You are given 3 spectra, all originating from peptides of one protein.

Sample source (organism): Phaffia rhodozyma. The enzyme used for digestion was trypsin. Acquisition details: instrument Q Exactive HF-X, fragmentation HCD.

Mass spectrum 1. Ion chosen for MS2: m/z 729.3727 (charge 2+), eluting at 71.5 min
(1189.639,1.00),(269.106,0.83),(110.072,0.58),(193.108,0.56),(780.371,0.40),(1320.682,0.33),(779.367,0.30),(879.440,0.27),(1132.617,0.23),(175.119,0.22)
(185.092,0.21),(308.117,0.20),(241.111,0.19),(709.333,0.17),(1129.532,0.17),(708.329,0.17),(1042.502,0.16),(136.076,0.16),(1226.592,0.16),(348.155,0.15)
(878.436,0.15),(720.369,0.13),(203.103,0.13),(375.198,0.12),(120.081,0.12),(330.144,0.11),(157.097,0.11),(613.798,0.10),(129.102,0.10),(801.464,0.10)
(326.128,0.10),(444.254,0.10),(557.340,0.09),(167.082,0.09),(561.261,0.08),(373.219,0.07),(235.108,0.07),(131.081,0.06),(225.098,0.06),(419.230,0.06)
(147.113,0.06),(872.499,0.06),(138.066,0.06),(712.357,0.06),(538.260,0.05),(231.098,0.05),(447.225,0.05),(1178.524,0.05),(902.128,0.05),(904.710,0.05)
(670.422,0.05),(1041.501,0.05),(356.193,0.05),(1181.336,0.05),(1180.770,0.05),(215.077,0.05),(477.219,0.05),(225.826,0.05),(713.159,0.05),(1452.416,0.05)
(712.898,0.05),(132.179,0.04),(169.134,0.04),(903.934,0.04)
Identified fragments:
175.119,y1
373.219,y3
444.254,y4
557.340,y5
670.422,y6
801.464,y7
872.499,y8
1132.617,y10
1189.639,y11
1320.682,y12
269.106,b2
326.128,b3
356.193,y3-NH3
308.117,b3-H2O
241.111,a2
720.369,parent-H2O^2
235.108,int(YA)
110.072,immonium H
136.076,immonium Y
Best hit: HMGPYAMILAPTR, 0.99

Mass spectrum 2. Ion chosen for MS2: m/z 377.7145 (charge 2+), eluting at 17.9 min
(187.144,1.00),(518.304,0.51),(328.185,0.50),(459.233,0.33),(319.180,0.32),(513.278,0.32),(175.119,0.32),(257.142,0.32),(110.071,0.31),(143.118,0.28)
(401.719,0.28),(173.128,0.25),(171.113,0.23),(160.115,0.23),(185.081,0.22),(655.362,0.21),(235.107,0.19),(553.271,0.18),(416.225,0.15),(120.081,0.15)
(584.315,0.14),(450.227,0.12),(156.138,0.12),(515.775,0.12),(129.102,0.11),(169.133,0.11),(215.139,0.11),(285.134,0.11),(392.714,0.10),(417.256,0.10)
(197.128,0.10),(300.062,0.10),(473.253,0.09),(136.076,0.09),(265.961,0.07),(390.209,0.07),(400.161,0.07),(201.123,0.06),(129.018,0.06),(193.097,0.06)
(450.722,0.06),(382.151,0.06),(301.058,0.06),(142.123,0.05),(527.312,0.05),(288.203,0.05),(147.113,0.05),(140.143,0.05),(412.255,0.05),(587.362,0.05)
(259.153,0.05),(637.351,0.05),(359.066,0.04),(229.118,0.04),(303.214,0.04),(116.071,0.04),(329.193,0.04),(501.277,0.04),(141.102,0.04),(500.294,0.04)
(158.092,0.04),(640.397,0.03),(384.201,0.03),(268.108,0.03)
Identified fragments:
175.119,y1
329.193,y3
416.225,y4
513.278,y5
257.142,y5^2
584.315,y6
171.113,b2
158.092,y1-NH3
143.118,a2
Best hit: GLAPSGPR, 0.99

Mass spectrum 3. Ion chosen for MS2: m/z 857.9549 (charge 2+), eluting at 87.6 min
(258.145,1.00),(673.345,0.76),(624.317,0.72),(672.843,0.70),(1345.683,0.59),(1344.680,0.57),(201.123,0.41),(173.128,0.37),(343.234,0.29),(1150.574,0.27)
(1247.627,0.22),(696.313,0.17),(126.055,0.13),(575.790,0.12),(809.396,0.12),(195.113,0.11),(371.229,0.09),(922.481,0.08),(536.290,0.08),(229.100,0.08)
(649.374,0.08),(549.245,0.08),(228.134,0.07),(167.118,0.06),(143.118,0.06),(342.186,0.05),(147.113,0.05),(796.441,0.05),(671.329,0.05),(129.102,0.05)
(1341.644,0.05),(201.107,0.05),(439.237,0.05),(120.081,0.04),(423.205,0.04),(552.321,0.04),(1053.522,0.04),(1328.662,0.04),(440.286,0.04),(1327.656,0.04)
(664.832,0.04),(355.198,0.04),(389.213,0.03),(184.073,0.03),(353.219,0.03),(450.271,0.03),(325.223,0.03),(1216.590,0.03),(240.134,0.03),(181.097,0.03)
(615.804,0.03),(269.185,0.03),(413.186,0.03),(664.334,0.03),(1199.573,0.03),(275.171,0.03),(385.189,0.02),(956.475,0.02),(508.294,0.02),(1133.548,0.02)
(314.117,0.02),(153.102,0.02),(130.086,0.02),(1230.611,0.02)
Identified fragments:
147.113,y1
275.171,y2
389.213,y3
549.245,y4
696.313,y5
809.396,y6
922.481,y7
1053.522,y8
1150.574,y9
575.790,y9^2
1247.627,y10
624.317,y10^2
1344.680,y11
672.843,y11^2
201.123,b2
258.145,b3
371.229,b4
129.102,y1-H2O
130.086,y1-NH3
1133.548,y9-NH3
1230.611,y10-NH3
615.804,y10-NH3^2
1327.656,y11-NH3
664.334,y11-NH3^2
240.134,b3-H2O
353.219,b4-H2O
450.271,b5-H2O
173.128,a2
343.234,a4
167.118,int(PP-CO)
195.113,int(PP)
201.107,int(PM-CO)
229.100,int(PM)
342.186,int(PMI)
423.205,int(PPPM)
439.237,int(PPMI)
536.290,int(PPPMI)
552.321,int(PPMII)
649.374,int(PPPMII)
120.081,immonium F
664.832,y11-NH3^2+i
673.345,y11^2+i
1328.662,y11-NH3+i
1345.683,y11+i
Best hit: TVGLPPPMIIFC[Carbamidomethyl]NQK, 0.99

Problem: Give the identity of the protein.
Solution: RNA helicase (A0A0F7SLR0).

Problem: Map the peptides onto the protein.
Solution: GLAPSGPR (137-144), HMGPYAMILAPTR (389-401), TVGLPPPMIIFCNQK (581-595).

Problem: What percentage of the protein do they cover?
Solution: 36 of 741 residues (5%).